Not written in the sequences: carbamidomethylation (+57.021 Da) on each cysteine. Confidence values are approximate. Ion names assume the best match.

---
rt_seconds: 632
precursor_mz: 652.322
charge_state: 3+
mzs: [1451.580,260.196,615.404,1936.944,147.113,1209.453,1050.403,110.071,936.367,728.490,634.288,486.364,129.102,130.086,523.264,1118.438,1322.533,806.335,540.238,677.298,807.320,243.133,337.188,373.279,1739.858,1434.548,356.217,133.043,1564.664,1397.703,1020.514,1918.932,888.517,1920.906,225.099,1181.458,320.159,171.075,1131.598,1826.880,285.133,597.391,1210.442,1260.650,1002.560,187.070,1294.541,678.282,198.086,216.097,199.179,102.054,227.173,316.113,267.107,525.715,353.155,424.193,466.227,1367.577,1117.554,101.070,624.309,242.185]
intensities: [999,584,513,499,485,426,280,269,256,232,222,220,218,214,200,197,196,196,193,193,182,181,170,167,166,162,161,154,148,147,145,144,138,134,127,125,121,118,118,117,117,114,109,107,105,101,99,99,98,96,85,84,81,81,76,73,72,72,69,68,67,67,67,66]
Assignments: 147.11 y1 +K, 260.20 y2 +I, 373.28 y3 +I, 486.36 y4 +I, 615.40 y5 +E, 728.49 y6 +L, 888.52 y7 +C, 1002.56 y8 +N, 1131.60 y9 +E, 1260.65 y10 +E, 1397.70 y11 +H, 1739.86 y14 +LND, 1826.88 y15 +S, 216.10 b2 +QS, 129.10 y1-H2O, 130.09 y1-NH3, 242.19 y2-H2O, 597.39 y5-H2O, 198.09 b2-H2O, 540.24 b5-H2O, 677.30 b6-H2O, 678.28 b6-NH3, 806.34 b7-H2O, 807.32 b7-NH3, 936.37 b8-NH3, 1050.40 b9-NH3, 525.72 b9-NH3^2, 1209.45 b10-H2O, 1210.44 b10-NH3, 1322.53 b11-H2O, 1451.58 b12-H2O, 1564.66 b13-H2O, 101.07 a1, 199.18 internal II-CO, 227.17 internal II, 243.13 internal LE, 267.11 internal HE, 356.22 internal LEI, 102.05 E immonium, 110.07 H immonium, 133.04 C(cam) immonium
Call: QSLNDHEENCLEIIIK
Match confidence: very strong
Monoisotopic mass: 1953.9466 Da | Cleavages seen: 13 of 15 | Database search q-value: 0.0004 | Observed mass: 1953.944 Da | Order not shown by the fragments: L3-D5

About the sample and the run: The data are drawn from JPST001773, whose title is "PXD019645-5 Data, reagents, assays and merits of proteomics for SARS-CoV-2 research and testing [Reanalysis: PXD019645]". The proteins had been digested by trypsin. Data were collected on Orbitrap Fusion Lumos.